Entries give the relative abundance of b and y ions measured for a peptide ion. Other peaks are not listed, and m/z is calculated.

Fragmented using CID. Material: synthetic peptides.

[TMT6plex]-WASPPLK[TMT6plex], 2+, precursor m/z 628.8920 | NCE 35
342.236 <1> "y4++" | 376.276 <12> "y1" | 416.250 <27> "b1" | 487.287 <32> "b2" | 489.360 <4> "y2" |
574.319 <62> "b3" | 586.413 <17> "y3" | 683.465 <100> "y4" | 770.497 <42> "y5" | 841.534 <35> "y6" |
881.508 <6> "b6"

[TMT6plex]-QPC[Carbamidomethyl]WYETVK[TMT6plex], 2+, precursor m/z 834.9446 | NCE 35
358.229 <53> "b1" | 376.276 <27> "y1" | 455.282 <1> "b2" | 475.344 <8> "y2" | 576.392 <22> "y3" |
607.807 <1> "y7++" | 615.312 <5> "b3" | 656.334 <15> "y8++" | 705.434 <14> "y4" | 801.392 <10> "b4" |
868.498 <16> "y5" | 964.455 <7> "b5" | 1054.577 <12> "y6" | 1093.497 <12> "b6" | 1194.545 <6> "b7" |
1214.608 <3> "y7" | 1293.614 <13> "b8" | 1311.661 <100> "y8"

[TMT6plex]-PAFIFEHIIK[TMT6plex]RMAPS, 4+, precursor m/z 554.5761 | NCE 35
203.103 <4> "y2" | 344.546 <2> "y7+++" | 382.241 <2> "y8+++" | 398.260 <11> "b2" | 427.927 <48> "y9+++" |
459.773 <15> "y6++" | 470.941 <4> "y10+++" | 516.315 <57> "y7++" | 519.964 <30> "y11+++" | 536.295 <84> "b7++" |
545.328 <72> "b3" | 561.281 <3> "y5" | 572.857 <66> "y8++" | 592.837 <8> "b8++" | 604.375 <2> "b11+++" |
606.681 <3> "y13+++" | 630.360 <2> "y14+++" | 641.387 <100> "y9++" | 648.055 <7> "b12+++" | 658.413 <49> "b4" |
671.734 <24> "b13+++" | 705.908 <47> "y10++" | 779.442 <51> "y11++" | 805.481 <13> "b5" | 835.984 <7> "y12++" |
906.058 <1> "b11++" | 909.518 <1> "y13++" | 934.524 <17> "b6" | 1071.583 <1> "b7"

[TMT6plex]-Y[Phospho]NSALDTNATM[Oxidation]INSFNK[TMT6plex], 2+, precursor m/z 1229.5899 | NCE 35
376.276 <7> "y1" | 473.200 <5> "b1" | 490.319 <9> "y2" | 587.243 <5> "b2" | 637.387 <7> "y3" |
674.275 <3> "b3" | 724.419 <12> "y4" | 745.312 <7> "b4" | 838.462 <21> "y5" | 857.438 <1> "y13++" |
858.396 <17> "b5" | 892.956 <12> "y14++" | 936.472 <1> "y15++" | 951.546 <12> "y6" | 973.423 <100> "b6" |
1074.471 <4> "b7" | 1098.582 <7> "y7" | 1188.514 <90> "b8" | 1199.629 <19> "y8" | 1259.551 <9> "b9" |
1270.666 <9> "y9" | 1360.598 <2> "b10" | 1384.709 <6> "y10" | 1485.757 <35> "y11" | 1507.634 <2> "b11" |
1600.784 <8> "y12" | 1620.718 <5> "b12" | 1713.868 <4> "y13" | 1734.761 <5> "b13" | 1821.793 <1> "b14" |
1871.937 <2> "y15" | 1968.861 <1> "b15" | 1985.980 <2> "y16"

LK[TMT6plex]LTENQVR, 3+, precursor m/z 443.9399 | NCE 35
175.119 <12> "y1" | 236.178 <5> "b2++" | 258.648 <2> "y4++" | 274.187 <13> "y2" | 292.720 <7> "b3++" |
323.169 <4> "y5++" | 343.244 <42> "b4++" | 373.693 <56> "y6++" | 402.246 <11> "y3" | 407.765 <51> "b5++" |
430.235 <86> "y7++" | 464.787 <8> "b6++" | 471.349 <100> "b2" | 516.289 <56> "y4" | 528.816 <9> "b7++" |
578.350 <12> "b8++" | 584.433 <39> "b3" | 608.864 <10> "y8++" | 645.331 <71> "y5" | 685.481 <5> "b4" |
746.379 <26> "y6" | 859.463 <5> "y7"

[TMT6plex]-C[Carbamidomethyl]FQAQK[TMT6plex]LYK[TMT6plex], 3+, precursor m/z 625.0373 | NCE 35
376.276 <47> "y1" | 390.201 <36> "b1" | 505.344 <28> "y4++" | 537.269 <25> "b2" | 539.339 <70> "y2" |
569.373 <31> "y5++" | 604.892 <54> "y6++" | 611.344 <98> "b6++" | 652.423 <58> "y3" | 665.328 <38> "b3" |
667.886 <91> "b7++" | 668.921 <55> "y7++" | 736.365 <22> "b4" | 742.456 <100> "y8++" | 749.418 <66> "b8++" |
864.424 <24> "b5" | 1009.681 <7> "y4" | 1137.740 <5> "y5" | 1208.777 <2> "y6" | 1221.681 <4> "b6" |
1334.766 <3> "b7"

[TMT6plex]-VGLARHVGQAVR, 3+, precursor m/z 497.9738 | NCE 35
175.119 <26> "y1" | 237.145 <4> "y4++" | 265.656 <3> "y5++" | 274.187 <1> "y2" | 315.190 <3> "y6++" |
329.239 <11> "b1" | 345.224 <4> "y3" | 363.745 <67> "b5++" | 383.720 <30> "y7++" | 386.260 <11> "b2" |
432.274 <14> "b6++" | 461.770 <33> "y8++" | 473.283 <34> "y4" | 481.809 <49> "b7++" | 499.344 <1> "b3" |
510.319 <12> "b8++" | 530.305 <48> "y5" | 553.831 <11> "y10++" | 570.381 <19> "b4" | 574.349 <48> "b9++" |
582.341 <32> "y11++" | 609.867 <55> "b10++" | 629.373 <25> "y6" | 659.401 <100> "b11++" | 726.482 <4> "b5" |
766.432 <42> "y7" | 863.541 <1> "b6"